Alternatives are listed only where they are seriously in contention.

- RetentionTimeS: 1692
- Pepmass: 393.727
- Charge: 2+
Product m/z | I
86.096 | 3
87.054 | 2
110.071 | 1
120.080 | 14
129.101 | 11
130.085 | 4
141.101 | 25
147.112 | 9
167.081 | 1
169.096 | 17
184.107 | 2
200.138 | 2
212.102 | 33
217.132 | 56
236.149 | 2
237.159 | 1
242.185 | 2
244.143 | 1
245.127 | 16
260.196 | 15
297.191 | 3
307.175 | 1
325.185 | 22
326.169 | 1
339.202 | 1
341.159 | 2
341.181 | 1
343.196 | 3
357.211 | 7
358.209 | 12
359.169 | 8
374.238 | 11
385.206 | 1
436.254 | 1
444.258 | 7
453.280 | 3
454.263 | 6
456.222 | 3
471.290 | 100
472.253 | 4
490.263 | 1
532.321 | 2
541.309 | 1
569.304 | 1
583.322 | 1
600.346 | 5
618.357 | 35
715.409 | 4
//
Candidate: APFPNLK [99%]
Modified residues: none
Explained intensity: 91%
Precursor neutral mass: 785.439 Da
Peak annotations: 147.112 y1 | 260.196 y2 | 374.238 y3 | 471.290 y4 | 236.149 y4++ | 618.357 y5 | 715.409 y6 | 358.209 y6++ | 169.096 b2 | 129.101 y1-H2O | 130.085 y1-NH3 | 242.185 y2-H2O | 357.211 y3-NH3 | 453.280 y4-H2O | 454.263 y4-NH3 | 141.101 a2 | 184.107 internal PN-CO | 212.102 internal PN | 217.132 internal PF-CO | 245.127 internal PF | 325.185 internal PNL | 359.169 internal FPN | 456.222 internal PFPN | 472.253 internal FPNL | 569.304 internal PFPNL | 86.096 imm L/I | 87.054 imm N | 120.080 imm F

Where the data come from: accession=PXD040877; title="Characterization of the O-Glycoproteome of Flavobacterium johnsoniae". Sample species: Flavobacterium johnsoniae UW101. Sample details: strain: UW101; material: soluble fraction; extract: SDS-PAGE gel bands, trypsin digest. Digestion was done with trypsin. The instrument was Orbitrap Fusion Lumos.